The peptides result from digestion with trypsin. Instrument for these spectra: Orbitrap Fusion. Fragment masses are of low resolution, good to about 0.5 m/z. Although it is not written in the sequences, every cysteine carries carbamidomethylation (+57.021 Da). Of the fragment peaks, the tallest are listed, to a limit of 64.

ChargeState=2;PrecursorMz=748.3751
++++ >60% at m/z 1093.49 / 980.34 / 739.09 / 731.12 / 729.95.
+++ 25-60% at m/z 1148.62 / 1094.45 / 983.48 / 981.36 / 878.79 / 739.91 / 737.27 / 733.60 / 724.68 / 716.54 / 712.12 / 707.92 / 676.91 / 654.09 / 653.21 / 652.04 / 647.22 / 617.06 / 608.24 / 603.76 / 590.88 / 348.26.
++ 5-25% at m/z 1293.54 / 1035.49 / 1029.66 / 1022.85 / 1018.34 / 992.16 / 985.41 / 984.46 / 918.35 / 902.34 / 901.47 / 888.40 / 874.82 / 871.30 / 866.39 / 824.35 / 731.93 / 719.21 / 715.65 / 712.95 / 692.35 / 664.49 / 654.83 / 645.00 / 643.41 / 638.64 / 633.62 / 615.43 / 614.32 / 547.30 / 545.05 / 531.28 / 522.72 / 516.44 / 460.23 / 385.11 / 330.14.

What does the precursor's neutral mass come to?
1494.736 Da, found by subtracting 1.00728 from the m/z and multiplying the difference by 2.

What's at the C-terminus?
Residue: lysine (K).

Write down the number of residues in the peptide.
13 residues.

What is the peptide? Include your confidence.
1. AMSILNEEFINSK (prob. 99%)

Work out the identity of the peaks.
y3-H2O at 330.14; y3 at 348.26; b4-H2O at 385.11; b5 at 516.44; y9++ at 547.30; y10++ at 603.76; y5 at 608.24; y11++ at 647.22; y6-H2O at 719.21; y6 at 737.27; precursor-H2O++ at 739.09; y7 at 866.39; b8-NH3 at 871.30; b8 at 888.40; y8 at 980.34; y8 iso1 at 981.36; b9-NH3 at 1018.34; b9 at 1035.49; y9 at 1093.49; y9 iso1 at 1094.45; b10 at 1148.62; y11 at 1293.54

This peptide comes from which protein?
2-oxoglutarate dehydrogenase, mitochondrial (KP509_30G033200, A0A8T2R323), residues 569 to 581.